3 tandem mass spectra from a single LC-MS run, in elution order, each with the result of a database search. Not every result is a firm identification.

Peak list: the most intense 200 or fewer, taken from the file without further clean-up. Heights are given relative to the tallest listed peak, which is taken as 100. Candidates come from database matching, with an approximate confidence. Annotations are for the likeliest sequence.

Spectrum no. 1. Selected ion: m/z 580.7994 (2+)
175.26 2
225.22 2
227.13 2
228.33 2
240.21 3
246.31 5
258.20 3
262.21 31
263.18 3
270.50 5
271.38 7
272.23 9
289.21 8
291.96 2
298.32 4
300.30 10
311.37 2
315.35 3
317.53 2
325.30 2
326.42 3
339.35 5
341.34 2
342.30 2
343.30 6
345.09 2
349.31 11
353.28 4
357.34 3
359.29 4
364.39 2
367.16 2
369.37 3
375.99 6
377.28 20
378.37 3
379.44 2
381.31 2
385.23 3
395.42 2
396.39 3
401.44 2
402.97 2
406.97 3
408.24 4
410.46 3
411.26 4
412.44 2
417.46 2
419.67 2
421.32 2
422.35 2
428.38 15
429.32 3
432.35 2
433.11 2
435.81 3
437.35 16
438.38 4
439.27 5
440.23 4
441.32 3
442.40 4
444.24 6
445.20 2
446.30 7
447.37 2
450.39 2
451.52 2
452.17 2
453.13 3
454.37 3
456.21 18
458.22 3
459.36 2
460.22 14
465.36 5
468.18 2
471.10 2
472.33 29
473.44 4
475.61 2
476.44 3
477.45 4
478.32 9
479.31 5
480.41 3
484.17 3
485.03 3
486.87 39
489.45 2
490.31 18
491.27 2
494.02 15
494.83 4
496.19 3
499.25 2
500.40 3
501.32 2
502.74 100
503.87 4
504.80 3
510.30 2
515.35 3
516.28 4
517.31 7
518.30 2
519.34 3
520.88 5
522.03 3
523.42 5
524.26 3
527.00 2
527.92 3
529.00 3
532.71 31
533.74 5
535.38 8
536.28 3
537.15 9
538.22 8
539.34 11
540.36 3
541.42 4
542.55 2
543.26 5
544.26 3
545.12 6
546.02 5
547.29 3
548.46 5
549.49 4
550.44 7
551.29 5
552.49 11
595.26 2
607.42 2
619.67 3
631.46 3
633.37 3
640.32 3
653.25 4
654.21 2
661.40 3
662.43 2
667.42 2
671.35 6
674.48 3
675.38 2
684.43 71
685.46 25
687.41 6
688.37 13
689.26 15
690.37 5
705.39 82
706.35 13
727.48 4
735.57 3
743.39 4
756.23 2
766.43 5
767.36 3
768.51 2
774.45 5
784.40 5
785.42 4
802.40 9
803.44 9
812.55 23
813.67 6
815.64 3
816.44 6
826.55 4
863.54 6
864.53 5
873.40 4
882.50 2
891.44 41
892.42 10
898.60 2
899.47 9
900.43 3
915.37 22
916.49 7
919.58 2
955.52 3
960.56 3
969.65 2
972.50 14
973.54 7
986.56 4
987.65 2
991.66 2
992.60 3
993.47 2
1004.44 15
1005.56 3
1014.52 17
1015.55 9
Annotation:
y2 +SR: 262.21
y3 +D: 377.28
y4 +L: 490.31
y6 +QS: 705.39
y7 +E(+57.02): 891.44
y8 +I: 1004.44
y8²⁺: 502.74
y9²⁺ +V: 552.49
b4: 456.21
b6 +QS: 671.35
b8 +LD: 899.47
y4-H2O: 472.33
y6-H2O: 687.41
y6-NH3: 688.37
y7-H2O: 873.40
y7-H2O²⁺: 437.35
b7-H2O: 766.43
a4: 428.38
y3+i: 378.37
y4-H2O+i: 473.44
y4+i: 491.27
y6+i: 706.35
y7+i: 892.42
b8+i: 900.43
y8+i: 1005.56
Best hit: GVIE(+57.02)QSLDSR (prob. 90%)
Molecular formula: C47H81N15O19; Calculated monoisotopic mass: 1159.5833 Da; Precursor mass error: +0.8 ppm; Matched intensity: 35%; Bonds covered: 7 of 9; Precursor neutral mass: 1159.584 Da; Order not fixed by the main ion series: Q5-S6, S9-R10

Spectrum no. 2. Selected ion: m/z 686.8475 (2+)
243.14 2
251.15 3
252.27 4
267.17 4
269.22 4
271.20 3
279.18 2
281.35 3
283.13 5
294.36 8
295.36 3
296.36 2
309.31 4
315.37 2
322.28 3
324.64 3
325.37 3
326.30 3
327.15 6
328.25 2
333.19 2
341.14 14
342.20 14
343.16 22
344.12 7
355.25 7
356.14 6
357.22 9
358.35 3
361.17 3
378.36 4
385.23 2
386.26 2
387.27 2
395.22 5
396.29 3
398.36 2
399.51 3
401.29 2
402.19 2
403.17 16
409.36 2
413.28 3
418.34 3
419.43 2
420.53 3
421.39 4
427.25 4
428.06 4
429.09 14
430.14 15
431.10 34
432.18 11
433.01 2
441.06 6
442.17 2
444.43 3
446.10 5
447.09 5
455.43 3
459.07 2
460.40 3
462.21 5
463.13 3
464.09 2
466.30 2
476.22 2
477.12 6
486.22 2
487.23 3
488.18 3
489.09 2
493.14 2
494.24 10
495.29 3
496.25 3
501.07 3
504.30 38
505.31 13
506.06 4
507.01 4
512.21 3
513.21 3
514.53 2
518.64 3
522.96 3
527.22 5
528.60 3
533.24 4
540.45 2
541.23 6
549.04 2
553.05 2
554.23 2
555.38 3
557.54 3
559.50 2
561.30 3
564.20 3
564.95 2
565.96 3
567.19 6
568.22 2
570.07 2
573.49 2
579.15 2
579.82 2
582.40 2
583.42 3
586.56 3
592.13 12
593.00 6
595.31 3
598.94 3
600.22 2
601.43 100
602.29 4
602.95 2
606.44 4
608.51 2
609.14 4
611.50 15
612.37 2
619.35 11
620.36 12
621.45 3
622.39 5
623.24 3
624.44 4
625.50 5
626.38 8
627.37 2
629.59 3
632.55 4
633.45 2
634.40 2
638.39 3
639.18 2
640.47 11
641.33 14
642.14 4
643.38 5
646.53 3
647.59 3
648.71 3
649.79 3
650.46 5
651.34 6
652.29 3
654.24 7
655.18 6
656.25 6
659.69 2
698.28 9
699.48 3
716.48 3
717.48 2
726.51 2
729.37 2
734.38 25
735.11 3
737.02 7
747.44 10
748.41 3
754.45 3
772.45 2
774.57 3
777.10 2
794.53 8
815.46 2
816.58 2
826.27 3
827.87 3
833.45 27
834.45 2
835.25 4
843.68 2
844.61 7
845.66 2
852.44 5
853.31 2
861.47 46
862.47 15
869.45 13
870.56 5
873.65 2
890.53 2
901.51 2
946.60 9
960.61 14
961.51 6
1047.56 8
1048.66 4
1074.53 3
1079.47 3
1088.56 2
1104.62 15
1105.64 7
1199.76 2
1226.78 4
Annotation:
y2 +FK: 294.36
y4 +PI: 504.30
y5 +D: 619.35
y6 +Q: 747.44
y7 +N: 861.47
y7²⁺: 431.10
y8 +V: 960.61
y9 +S: 1047.56
y10 +G: 1104.62
y11²⁺ +P: 601.43
b2 +(+57.02)-NP: 269.22
b4 +GS: 413.28
b6 +VN: 626.38
b7 +Q: 754.45
b8 +D: 869.45
b2-H2O: 251.15
b4-H2O: 395.22
b5-H2O: 494.24
a4: 385.23
y4+i: 505.31
b6+i: 627.37
y6+i: 748.41
y7+i: 862.47
b8+i: 870.56
y8+i: 961.51
y9+i: 1048.66
y10+i: 1105.64
Best hit: (+57.02)-NPGSVNQDPIFK (prob. 65%)
Precursor neutral mass: 1371.680 Da

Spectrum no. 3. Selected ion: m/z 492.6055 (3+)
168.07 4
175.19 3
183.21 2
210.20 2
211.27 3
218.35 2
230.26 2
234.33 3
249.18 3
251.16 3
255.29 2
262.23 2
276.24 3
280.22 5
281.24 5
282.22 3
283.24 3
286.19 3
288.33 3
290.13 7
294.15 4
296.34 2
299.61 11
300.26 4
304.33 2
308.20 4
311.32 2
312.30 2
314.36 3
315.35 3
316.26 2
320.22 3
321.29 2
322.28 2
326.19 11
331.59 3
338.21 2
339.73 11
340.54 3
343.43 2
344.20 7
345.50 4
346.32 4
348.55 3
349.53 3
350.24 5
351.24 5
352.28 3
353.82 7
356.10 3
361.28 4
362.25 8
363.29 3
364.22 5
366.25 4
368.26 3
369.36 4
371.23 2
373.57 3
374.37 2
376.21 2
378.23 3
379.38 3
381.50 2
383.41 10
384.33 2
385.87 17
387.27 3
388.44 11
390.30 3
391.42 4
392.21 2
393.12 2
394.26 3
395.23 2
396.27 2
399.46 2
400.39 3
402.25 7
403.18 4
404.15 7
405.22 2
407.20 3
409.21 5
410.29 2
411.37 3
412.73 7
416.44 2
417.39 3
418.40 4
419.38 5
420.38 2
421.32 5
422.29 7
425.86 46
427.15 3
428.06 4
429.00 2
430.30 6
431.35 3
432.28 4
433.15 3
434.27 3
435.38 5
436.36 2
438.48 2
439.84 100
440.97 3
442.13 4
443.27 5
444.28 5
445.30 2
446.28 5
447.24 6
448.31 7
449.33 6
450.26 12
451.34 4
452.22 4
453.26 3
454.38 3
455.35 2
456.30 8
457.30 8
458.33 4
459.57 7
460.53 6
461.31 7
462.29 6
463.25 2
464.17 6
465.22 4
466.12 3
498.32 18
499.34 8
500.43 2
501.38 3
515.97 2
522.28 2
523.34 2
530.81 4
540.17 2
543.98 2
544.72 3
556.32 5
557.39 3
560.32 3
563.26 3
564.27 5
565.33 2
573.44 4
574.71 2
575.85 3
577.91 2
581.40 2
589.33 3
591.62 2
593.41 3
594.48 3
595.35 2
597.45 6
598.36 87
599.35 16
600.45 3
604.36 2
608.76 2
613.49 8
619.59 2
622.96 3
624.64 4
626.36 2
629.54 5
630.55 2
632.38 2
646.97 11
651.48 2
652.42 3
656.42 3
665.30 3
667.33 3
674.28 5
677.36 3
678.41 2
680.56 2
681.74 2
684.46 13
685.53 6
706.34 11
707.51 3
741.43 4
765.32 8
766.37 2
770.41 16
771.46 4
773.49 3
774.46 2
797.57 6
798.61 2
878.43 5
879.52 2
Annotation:
y4: 388.44
y6 +PL: 598.36
y6²⁺: 299.61
y7 +D(+57.02): 770.41
y7²⁺: 385.87
b7: 706.34
b8 +D(+57.02): 878.43
b8²⁺: 439.84
y8-H2O²⁺: 450.26
y6+i: 599.35
b7+i: 707.51
y7+i: 771.46
b8+i: 879.52
Best hit: LHPGGPFD(+57.02)PLGLAK (prob. 90%)
Molecular formula: C69H106N18O18; Calculated monoisotopic mass: 1474.7932 Da; Precursor mass error: +1.0 ppm; Matched intensity: 28%; Bonds covered: 3 of 13; Precursor neutral mass: 1474.795 Da; Order not fixed by the main ion series: L1-F7, P9-L10, G11-K14

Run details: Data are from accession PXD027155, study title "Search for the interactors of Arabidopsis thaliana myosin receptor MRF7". Organism of origin: Arabidopsis thaliana. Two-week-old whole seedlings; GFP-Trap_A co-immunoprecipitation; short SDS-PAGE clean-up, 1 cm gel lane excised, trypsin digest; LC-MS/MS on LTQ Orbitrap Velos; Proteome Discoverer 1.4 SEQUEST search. Experimental condition: strain: Col-0; material: whole seedlings; genotype: overexpression of GFP-ΔMRF7 (lacking DUF593); treatment: GFP-Trap pull-down; time: 2 weeks; medium: half-strength MS agar; extract: GFP-Trap co-immunoprecipitate, in-gel trypsin digest. Protein cleavage by trypsin. How were the spectra acquired? On LTQ Orbitrap Velos, using CID. Fragment m/z values are accurate only to about 0.5.